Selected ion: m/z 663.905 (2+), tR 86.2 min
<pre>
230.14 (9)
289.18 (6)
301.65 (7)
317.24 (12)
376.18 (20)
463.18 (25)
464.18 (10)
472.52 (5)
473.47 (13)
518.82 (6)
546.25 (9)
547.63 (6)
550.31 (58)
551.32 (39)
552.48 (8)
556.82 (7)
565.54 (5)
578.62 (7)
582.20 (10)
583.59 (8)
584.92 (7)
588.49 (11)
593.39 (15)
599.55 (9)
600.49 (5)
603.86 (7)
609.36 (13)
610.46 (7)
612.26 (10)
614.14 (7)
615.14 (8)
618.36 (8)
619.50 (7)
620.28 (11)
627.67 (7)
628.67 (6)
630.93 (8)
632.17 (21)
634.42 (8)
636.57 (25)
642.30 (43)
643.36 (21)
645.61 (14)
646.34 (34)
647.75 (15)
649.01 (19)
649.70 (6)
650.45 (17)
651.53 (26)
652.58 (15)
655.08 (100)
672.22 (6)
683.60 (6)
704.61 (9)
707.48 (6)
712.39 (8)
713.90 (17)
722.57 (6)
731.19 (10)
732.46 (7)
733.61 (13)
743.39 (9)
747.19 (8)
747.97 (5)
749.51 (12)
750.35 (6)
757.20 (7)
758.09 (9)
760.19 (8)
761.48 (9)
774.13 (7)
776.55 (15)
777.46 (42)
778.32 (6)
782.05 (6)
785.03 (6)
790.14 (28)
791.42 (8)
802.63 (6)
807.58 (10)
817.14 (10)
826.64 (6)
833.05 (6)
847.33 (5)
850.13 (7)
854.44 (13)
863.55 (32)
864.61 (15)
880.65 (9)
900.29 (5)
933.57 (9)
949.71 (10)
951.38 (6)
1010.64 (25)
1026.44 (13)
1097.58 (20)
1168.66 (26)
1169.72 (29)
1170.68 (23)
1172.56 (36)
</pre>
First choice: [TMT6plex]-SFSLLSSK[TMT6plex] - very high
Formula: C55[13C]8H105N11[15N]2O17 | Theoretical neutral mass: 1325.7960 Da | Intensity explained: 30% | Bonds covered: 6 of 7 | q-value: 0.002 | Protein: V-type proton ATPase 116 kDa subunit a 2 (ATP6V0A2, Q9Y487) | Position in protein: 841-848 | Taxon: Homo sapiens | Precursor neutral mass: 1325.795 Da | Cleavage: one end was not made by the enzyme | Order taken from the database: none
Explained peaks: y1 at 376.18 | y2 at 463.18 | y3 at 550.31 | y5 at 776.55 | y6 at 863.55 | y7 at 1010.64 | b1 at 317.24 | b5 at 777.46 | b7 at 951.38 | b7-H2O at 933.57 | a1 at 289.18 | a5 at 749.51 | b4-H2O or y4-NH3 at 646.34 | parent-H2O++ at 655.08 | b5 iso1 at 778.32 | y6 iso1 at 864.61

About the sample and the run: Sample organism: Homo sapiens. The sample: fraction: 5. Protein cleavage by trypsin. Mass spectrometer Orbitrap Fusion Lumos, fragmentation CID. The fragment scans are low resolution (about ±0.5 m/z).